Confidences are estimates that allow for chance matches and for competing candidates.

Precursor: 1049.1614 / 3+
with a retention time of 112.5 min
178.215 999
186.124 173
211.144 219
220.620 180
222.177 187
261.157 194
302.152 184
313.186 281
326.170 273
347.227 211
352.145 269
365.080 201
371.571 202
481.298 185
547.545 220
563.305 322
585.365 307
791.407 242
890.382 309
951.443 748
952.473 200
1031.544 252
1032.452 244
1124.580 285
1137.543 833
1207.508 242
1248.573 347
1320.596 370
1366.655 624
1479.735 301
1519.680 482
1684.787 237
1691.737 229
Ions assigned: int(IGAA) at 313.186, y3 at 347.227, y5 at 563.305, y7 at 791.407, b7 at 890.382, y8 at 951.443, y10 at 1137.543, b10 at 1207.508, y11-NH3 at 1248.573, b11 at 1320.596, y12 at 1366.655, y13 at 1479.735, b14 at 1519.680
Interpretation: GQFHEYQESTIGAAFLTQSVC[+57.0215]LDDTTVK
P(correct): 0.90
Alternative assignments: nothing close
Formula: C137H209N35O48S
Error: -2.7 ppm
Protein: Ras-related protein Rab-5B (RAB5B, P61020)
Protein positions: 43-70
Taxon: Homo sapiens
Observed mass: 3144.462 Da

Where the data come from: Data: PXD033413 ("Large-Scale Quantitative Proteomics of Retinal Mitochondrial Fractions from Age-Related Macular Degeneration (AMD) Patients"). Sample from Homo sapiens. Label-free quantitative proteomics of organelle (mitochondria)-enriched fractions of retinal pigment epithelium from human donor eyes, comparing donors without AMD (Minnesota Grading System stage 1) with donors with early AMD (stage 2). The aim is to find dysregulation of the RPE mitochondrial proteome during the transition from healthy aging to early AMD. Experimental condition: material: retinal pigment epithelium, organelle-enriched fraction; clinical group: early AMD (Minnesota Grading System stage 2). Cleaved with trypsin. The instrument used was Orbitrap Fusion Lumos.